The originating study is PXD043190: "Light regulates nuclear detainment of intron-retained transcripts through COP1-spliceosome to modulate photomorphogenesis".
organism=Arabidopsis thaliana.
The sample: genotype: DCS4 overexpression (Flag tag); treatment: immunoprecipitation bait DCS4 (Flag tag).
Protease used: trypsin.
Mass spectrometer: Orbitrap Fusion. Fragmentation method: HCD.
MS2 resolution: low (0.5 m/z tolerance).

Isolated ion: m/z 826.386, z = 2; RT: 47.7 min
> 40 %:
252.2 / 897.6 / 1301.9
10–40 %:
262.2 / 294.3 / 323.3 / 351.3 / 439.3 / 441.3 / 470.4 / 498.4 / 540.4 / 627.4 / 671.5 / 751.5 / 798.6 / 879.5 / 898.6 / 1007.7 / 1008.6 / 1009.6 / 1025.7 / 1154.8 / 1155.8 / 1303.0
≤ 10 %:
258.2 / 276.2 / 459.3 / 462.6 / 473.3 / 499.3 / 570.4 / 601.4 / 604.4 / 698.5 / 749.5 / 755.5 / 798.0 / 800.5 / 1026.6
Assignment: GPPVFEQPEMTYEK 0.99
Molecular formula: C75H110N16O24S | Calculated monoisotopic mass: 1650.7600 Da | Cleavages seen: 12 of 13 | Precursor neutral mass: 1650.757 Da | Specificity: one end was not made by the enzyme | Order not shown by the fragments: E13-K14
Peak assignments: 252.2 b3, 276.2 y2, 323.3 a4, 351.3 b4, 439.3 y3, 470.4 a5, 498.4 b5, 540.4 y4, 627.4 b6, 671.5 y5, 749.5 y12²⁺, 755.5 b7, 798.0 y13²⁺, 800.5 y6, 879.5 y7-H2O, 897.6 y7, 898.6 y7 isotope, 1007.7 y8-H2O, 1008.6 y8-NH3, 1009.6 y8-NH3 isotope, 1025.7 y8, 1026.6 y8 isotope, 1154.8 y9, 1155.8 y9 isotope, 1301.9 y10, 1303.0 y10 isotope